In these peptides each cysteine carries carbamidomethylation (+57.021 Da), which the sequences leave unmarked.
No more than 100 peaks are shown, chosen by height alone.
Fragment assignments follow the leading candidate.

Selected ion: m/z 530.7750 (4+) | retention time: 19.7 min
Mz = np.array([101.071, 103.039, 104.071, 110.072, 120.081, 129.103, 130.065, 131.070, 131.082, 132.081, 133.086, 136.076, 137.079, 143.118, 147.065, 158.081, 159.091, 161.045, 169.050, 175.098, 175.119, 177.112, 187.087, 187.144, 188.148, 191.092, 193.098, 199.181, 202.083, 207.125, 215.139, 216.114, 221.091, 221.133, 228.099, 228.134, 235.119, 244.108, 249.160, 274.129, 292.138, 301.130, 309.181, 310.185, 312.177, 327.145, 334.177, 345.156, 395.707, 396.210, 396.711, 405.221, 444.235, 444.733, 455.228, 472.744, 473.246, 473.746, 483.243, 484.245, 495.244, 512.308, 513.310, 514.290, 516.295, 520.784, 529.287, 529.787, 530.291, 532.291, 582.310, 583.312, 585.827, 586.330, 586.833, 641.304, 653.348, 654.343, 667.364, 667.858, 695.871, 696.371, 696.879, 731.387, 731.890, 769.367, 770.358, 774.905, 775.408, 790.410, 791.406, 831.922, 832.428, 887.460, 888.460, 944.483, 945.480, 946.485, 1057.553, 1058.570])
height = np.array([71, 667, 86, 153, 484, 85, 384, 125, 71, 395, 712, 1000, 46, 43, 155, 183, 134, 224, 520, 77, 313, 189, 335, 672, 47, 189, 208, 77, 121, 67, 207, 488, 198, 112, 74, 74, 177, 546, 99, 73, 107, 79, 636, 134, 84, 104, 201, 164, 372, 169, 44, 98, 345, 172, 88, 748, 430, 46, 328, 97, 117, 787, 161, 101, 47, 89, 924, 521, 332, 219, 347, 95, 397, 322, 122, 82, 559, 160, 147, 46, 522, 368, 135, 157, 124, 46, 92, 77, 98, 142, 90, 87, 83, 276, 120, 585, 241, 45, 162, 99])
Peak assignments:
175.12,y1
312.18,y2
483.24,y4
582.31,y5
653.35,y6
790.41,y7
395.71,y7++
887.46,y8
444.24,y8++
944.48,y9
472.74,y9++
1057.55,y10
585.83,y11++
667.36,y12++
695.87,y13++
731.39,y14++
774.91,y15++
831.92,y16++
244.11,b2
345.16,b3
327.15,b3-H2O
641.30,b6-H2O
769.37,b8-H2O
216.11,a2
187.14,int TL-CO
193.10,int GY-CO
202.08,int NS
207.13,int PH-CO
215.14,int TL
221.09,int GY
228.13,int LN
235.12,int PH
292.14,int GPH
334.18,int GYL
405.22,int LGPH
110.07,immonium H
136.08,immonium Y
159.09,immonium W
137.08,immonium Y iso1
188.15,int TL-CO iso1
396.21,y7++ iso1
396.71,y7++ iso2
444.73,y8++ iso1
473.25,y9++ iso1
473.75,y9++ iso2
484.25,y4 iso1
583.31,y5 iso1
586.33,y11++ iso1
586.83,y11++ iso2
696.37,y13++ iso1
696.88,y13++ iso2
731.89,y14++ iso1
775.41,y15++ iso1
791.41,y7 iso1
832.43,y16++ iso1
888.46,y8 iso1
945.48,y9 iso1
946.49,y9 iso2
Rank 1: GWTLNSAGYLLGPHAVGNHR - very strong, 99%
Modifications: none; Calculated monoisotopic mass: 2119.0712 Da; Precursor mass error: -0.1 ppm; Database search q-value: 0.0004; Protein: Galanin peptides (GAL, P22466); Species: Homo sapiens; Measured neutral mass: 2119.071 Da

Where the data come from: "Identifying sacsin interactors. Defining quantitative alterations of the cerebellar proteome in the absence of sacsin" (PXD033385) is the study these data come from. The study's record names Homo sapiens and Mus musculus. Experimental condition: strain: SH-SY5Y; material: SH-SY5Y cells differentiated into neurons; genotype: wild type; treatment: anti-sacsin immunoprecipitation; extract: sacsin immunoprecipitation eluate; method: Q Exactive HF. Proteins were digested with trypsin. Precursor fragmentation: HCD.